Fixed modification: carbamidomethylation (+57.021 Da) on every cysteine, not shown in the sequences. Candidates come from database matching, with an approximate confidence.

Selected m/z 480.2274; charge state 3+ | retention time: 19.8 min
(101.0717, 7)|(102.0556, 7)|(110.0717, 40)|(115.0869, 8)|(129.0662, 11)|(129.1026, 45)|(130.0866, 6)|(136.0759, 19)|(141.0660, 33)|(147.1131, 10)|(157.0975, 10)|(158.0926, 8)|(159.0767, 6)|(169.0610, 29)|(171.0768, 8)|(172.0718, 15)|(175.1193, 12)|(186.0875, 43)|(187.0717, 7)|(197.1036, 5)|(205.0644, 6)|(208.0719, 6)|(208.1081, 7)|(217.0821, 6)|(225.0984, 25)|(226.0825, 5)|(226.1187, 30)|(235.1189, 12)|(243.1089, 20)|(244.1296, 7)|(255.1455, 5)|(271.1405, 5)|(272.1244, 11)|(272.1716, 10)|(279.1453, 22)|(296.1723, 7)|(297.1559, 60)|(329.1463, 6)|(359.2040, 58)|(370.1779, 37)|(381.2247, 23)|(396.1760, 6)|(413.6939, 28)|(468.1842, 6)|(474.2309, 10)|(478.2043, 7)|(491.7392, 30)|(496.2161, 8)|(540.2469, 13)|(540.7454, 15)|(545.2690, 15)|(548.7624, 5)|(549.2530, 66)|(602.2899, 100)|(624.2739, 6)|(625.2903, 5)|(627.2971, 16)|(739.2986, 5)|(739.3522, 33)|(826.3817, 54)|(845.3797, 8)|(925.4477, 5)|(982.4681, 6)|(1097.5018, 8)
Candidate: ANGVN[Deamidated]GVSHGADSPR
Reliability: secure
Mass error: +0.5 ppm; Share of listed intensity explained: 75%; Residues whose order the peaks leave open: A1-N2
Ions assigned: 101.07 -> internal GA-CO | 110.07 -> immonium H | 129.07 -> internal GA | 129.10 -> internal GV-CO | 157.10 -> internal GV | 158.09 -> a2 | 159.08 -> internal AD-CO | 169.06 -> b2-NH3 | 172.07 -> internal NG | 175.12 -> y1 | 186.09 -> b2 | 187.07 -> internal AD | 225.10 -> b3-H2O | 226.08 -> b3-NH3 | 226.12 -> internal GVS-H2O | 243.11 -> b3 | 244.13 -> internal GVS | 255.15 -> y2-NH3 | 271.14 -> internal NGV | 272.12 -> internal GVN[Deamidated] | 272.17 -> y2 | 329.15 -> internal GVN[Deamidated]G | 359.20 -> y3 | 370.18 -> y7 2+ | 413.69 -> y8 2+ | 474.23 -> y4 | 491.74 -> y10 2+ | 496.22 -> b6-H2O | 540.25 -> y11-H2O 2+ | 540.75 -> y11-H2O 2+ isotope | 545.27 -> y5 | 549.25 -> y11 2+ | 602.29 -> y6 | 624.27 -> b14-NH3 2+ | 627.30 -> y13 2+ | 739.35 -> y7 | 826.38 -> y8 | 925.45 -> y9 | 982.47 -> y10 | 1097.50 -> y11

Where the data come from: The sample analysed here came from Sparus aurata. The sample: material: liver; trial: net handling; time: 45 days. Protein cleavage by trypsin. Which instrument? Q Exactive.